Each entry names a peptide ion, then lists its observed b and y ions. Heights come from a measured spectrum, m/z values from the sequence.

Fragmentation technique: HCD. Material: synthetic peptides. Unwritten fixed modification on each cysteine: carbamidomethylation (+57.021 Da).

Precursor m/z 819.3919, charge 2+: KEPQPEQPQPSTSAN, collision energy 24
133.0608 <1305> [y1]; 204.0979 <870> [y2]; 258.1448 <870> [b2]; 291.1299 <1305> [y3]; 392.1776 <1305> [y4]
483.2562 <6958> [b4]; 531.7643 <435> [b9²⁺]; 576.2624 <10000> [y6]; 674.3306 <1305> [b12²⁺]; 709.3515 <2610> [b6]
717.8466 <2174> [b13²⁺]; 753.3652 <7393> [b14²⁺]; 801.3737 <7827> [y8]; 837.4101 <7393> [b7]; 929.4323 <870> [y9]
1062.5215 <9565> [b9]; 1155.5277 <3914> [y11]; 1246.6062 <870> [b11]; 1347.6539 <870> [b12]; 1380.6390 <870> [y13]

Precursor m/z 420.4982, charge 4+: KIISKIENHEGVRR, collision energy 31
175.1190 <2528> [y1]; 242.1863 <460> [b2]; 244.1586 <1954> [y4²⁺]; 251.8087 <230> [y6³⁺]; 289.8230 <230> [y7³⁺]
308.6799 <574> [y5²⁺]; 355.2704 <345> [b3]; 370.5319 <920> [y9³⁺]; 377.2094 <1379> [y6²⁺]; 413.2302 <2069> [y10³⁺]
434.2308 <4024> [y7²⁺]; 442.2408 <4481> [y11³⁺]; 442.3024 <460> [b4]; 479.9355 <4941> [y12³⁺]; 498.7521 <7699> [y8²⁺]
517.6302 <3103> [y13³⁺]; 555.2941 <6437> [y9²⁺]; 570.3973 <460> [b5]; 616.3525 <115> [y5]; 619.3416 <2183> [y10²⁺]
662.8577 <10000> [y11²⁺]; 719.3997 <1264> [y12²⁺]

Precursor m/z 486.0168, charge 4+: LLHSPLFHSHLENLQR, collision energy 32
175.1190 <3066> [y1]; 208.6344 <667> [y3²⁺]; 227.1754 <1600> [b2]; 274.6632 <533> [b5²⁺]; 303.1775 <4268> [y2]
364.2343 <2932> [b3]; 378.5319 <1333> [y9³⁺]; 386.7192 <267> [y6²⁺]; 390.5453 <533> [b10³⁺]; 416.2616 <3333> [y3]
427.5547 <533> [y10³⁺]; 451.2664 <1866> [b4]; 455.2487 <1733> [y7²⁺]; 465.2494 <267> [y11³⁺]; 471.2542 <533> [b12³⁺]
473.2689 <267> [b8²⁺]; 497.6003 <1333> [y12³⁺]; 498.7647 <3201> [y8²⁺]; 509.2685 <267> [b13³⁺]; 516.7849 <400> [b9²⁺]
526.6110 <1466> [y13³⁺]; 530.3045 <10000> [y4]; 548.3191 <933> [b5]; 567.2941 <5200> [y9²⁺]; 572.2972 <5601> [y14³⁺]
585.3143 <3066> [b10²⁺]; 609.9919 <400> [y15³⁺]; 640.8284 <4934> [y10²⁺]; 659.3471 <6133> [y5]; 661.4032 <1333> [b6]
697.3704 <1600> [y11²⁺]; 706.3777 <533> [b12²⁺]; 745.8968 <7866> [y12²⁺]; 763.3992 <667> [b13²⁺]; 772.4312 <4399> [y6]
789.4128 <4534> [y13²⁺]; 808.4716 <533> [b7]; 909.4901 <2932> [y7]; 996.5221 <3333> [y8]; 1032.5625 <400> [b9]
1133.5811 <667> [y9]; 1280.6494 <267> [y10]

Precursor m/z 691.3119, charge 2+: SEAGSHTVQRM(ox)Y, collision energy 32
217.0819 <6924> [b2]; 288.1190 <1923> [b3]; 329.1166 <769> [y2]; 345.1405 <769> [b4]; 432.1725 <769> [b5]
475.7293 <4231> [y7²⁺]; 485.2177 <2307> [y3]; 519.2453 <1923> [y8²⁺]; 527.2573 <3845> [b10²⁺]; 547.7560 <3462> [y9²⁺]
569.2314 <3076> [b6]; 583.2746 <10000> [y10²⁺]; 600.7750 <2693> [b11²⁺]; 613.2762 <4231> [y4]; 647.7959 <769> [y11²⁺]
670.2791 <3076> [b7]; 712.3447 <4231> [y5]; 769.3475 <1923> [b8]; 813.3923 <6924> [y6]; 897.4061 <1154> [b9]
950.4512 <3076> [y7]; 1037.4833 <1154> [y8]; 1053.5072 <385> [b10]; 1094.5048 <1923> [y9]; 1165.5419 <1538> [y10]

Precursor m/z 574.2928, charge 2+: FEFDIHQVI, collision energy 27
132.1019 <1500> [y1]; 231.1703 <800> [y2]; 277.1183 <10000> [b2]; 459.2112 <2400> [b7²⁺]; 496.2878 <1300> [y4]
609.3719 <1700> [y5]; 724.3988 <1600> [y6]; 871.4672 <8999> [y7]; 917.4152 <1600> [b7]; 1000.5098 <2400> [y8]
1016.4836 <900> [b8]

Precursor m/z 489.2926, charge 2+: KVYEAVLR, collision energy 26
175.1190 <400> [y1]; 228.1707 <1200> [b2]; 288.2030 <100> [y2]; 375.7109 <100> [y6²⁺]; 387.2714 <300> [y3]
391.2340 <300> [b3]; 458.3085 <1200> [y4]; 520.2766 <200> [b4]; 587.3511 <1500> [y5]; 591.3137 <100> [b5]
690.3821 <200> [b6]; 750.4145 <10000> [y6]; 803.4662 <200> [b7]; 849.4828 <4700> [y7]

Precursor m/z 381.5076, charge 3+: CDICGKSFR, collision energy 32
175.1190 <3799> [y1]; 269.1608 <400> [y4²⁺]; 276.0649 <1400> [b2]; 297.6715 <1500> [y5²⁺]; 322.1874 <1700> [y2]
377.6869 <10000> [y6²⁺]; 389.1489 <500> [b3]; 409.2194 <8198> [y3]; 434.2289 <1300> [y7²⁺]; 491.7424 <1100> [y8²⁺]
537.3143 <1801> [y4]; 594.3358 <7402> [y5]; 754.3665 <6899> [y6]

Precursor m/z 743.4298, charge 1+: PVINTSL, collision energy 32
197.1284 <10000> [b2]; 219.1339 <700> [y2]; 310.2125 <3899> [b3]; 320.1816 <900> [y3]; 424.2554 <3701> [b4]
434.2245 <900> [y4]; 525.3031 <2000> [b5]; 547.3086 <800> [y5]; 612.3351 <1000> [b6]

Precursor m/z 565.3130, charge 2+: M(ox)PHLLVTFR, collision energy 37
175.1190 <2600> [y1]; 245.0954 <500> [b2]; 322.1874 <600> [y2]; 382.1544 <700> [b3]; 423.2350 <1000> [y3]
443.2689 <3999> [y7²⁺]; 491.7953 <700> [y8²⁺]; 522.3035 <2000> [y4]; 635.3875 <10000> [y5]; 748.4716 <9199> [y6]
885.5305 <3701> [y7]; 982.5833 <800> [y8]

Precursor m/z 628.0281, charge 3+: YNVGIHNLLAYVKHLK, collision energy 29
147.1128 <7500> [y1]; 260.1969 <1250> [y2]; 278.1135 <8750> [b2]; 377.1819 <1250> [b3]; 397.2558 <1875> [y3]
429.7634 <625> [y7²⁺]; 525.3508 <1250> [y4]; 624.4191 <1250> [y5]; 668.3984 <5000> [y11²⁺]; 724.9404 <625> [y12²⁺]
753.4512 <10000> [y13²⁺]; 787.4825 <2500> [y6]; 798.3893 <625> [b7]; 802.9854 <7500> [y14²⁺]; 858.5196 <3750> [y7]
860.0068 <3750> [y15²⁺]; 868.4858 <625> [b15²⁺]; 911.4734 <1250> [b8]; 971.6036 <1250> [y8]; 1095.5946 <625> [b10]
1198.7307 <625> [y10]

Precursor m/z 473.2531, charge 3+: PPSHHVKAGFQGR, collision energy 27
175.1190 <200> [y1]; 278.6350 <1400> [b5²⁺]; 328.1692 <900> [b6²⁺]; 360.1990 <200> [y3]; 382.2141 <1200> [y7²⁺]
392.2166 <1700> [b7²⁺]; 419.2037 <500> [b4]; 427.7352 <1100> [b8²⁺]; 431.7483 <700> [y8²⁺]; 500.2778 <800> [y9²⁺]
507.2674 <200> [y4]; 556.2626 <1500> [b5]; 564.2889 <1700> [y5]; 568.8073 <500> [y10²⁺]; 612.3232 <1300> [y11²⁺]
635.3260 <3701> [y6]; 655.3311 <900> [b6]; 660.8496 <10000> [y12²⁺]; 763.4210 <2300> [y7]; 862.4894 <600> [y8]
999.5483 <200> [y9]